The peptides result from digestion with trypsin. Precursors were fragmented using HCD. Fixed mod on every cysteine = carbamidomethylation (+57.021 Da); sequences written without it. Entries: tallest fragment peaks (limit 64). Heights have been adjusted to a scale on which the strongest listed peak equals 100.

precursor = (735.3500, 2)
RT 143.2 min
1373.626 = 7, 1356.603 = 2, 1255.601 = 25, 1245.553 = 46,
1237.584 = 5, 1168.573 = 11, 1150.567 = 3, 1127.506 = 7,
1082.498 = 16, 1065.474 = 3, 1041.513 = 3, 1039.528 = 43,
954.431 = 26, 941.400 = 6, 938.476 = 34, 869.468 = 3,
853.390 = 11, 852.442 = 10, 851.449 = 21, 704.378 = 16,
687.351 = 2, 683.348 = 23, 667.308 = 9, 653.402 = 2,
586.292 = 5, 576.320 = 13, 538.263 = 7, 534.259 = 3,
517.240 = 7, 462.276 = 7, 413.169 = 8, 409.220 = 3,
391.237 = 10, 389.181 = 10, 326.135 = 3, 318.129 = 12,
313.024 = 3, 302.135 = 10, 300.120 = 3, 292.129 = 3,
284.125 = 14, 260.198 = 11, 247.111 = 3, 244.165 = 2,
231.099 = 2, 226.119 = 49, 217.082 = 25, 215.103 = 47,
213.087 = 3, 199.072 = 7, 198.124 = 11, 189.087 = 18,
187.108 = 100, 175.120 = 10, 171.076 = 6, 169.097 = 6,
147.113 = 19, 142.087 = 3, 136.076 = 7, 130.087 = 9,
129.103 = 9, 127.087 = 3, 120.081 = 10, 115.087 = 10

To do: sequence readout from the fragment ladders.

From precursor m/z 735.3500 and charge 2+, the neutral mass comes to 1468.685 Da.

Take water plus a proton (19.018) as the start and read the y series from the C-terminus:
y1 147.113: +128.095 = K
y2 260.198: +113.085 = L/I
y3 391.237: +131.039 = M
y4 462.276: +71.039 = A
y5 576.320: +114.044 = N
y6 704.378: +128.058 = Q
y7 851.449: +147.071 = F
y8 938.476: +87.027 = S
y9 1039.528: +101.052 = T
y10 1168.573: +129.045 = E
y11 1255.601: +87.028 = S
From the final y ion to the full peptide (MH+): 214.09 = a gap that may be D + V (this step gives no order)

b series | from N-terminus | start H+ (1.007):
b2 215.103: +214.096 = a gap that may be D + V (this step gives no order)
b3 302.135: +87.032 = S

Sequence with mass gaps: [214.096]SETSFQNAMLK. I and L are not distinguished.

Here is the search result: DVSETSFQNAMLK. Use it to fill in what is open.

The gap of 214.096 is DV, calculated 214.095.
The whole peptide comes to 1468.687 Da, against 1468.685 measured.

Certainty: firm, 99%
What each peak is: 147.11 = y1, 260.20 = y2, 391.24 = y3, 462.28 = y4, 576.32 = y5, 704.38 = y6, 851.45 = y7, 938.48 = y8, 1039.53 = y9, 1168.57 = y10, 1255.60 = y11, 215.10 = b2, 302.14 = b3, 129.10 = y1-18, 130.09 = y1-17, 687.35 = y6-17, 1150.57 = y10-18, 1237.58 = y11-18, 284.13 = b3-18, 413.17 = b4-18, 187.11 = a2, 171.08 = internal TS-18, 189.09 = internal TS, 199.07 = internal SE-18, 213.09 = internal ET-18, 217.08 = internal SE, 231.10 = internal ET, 300.12 = internal SET-18, 318.13 = internal SET, 120.08 = imm. F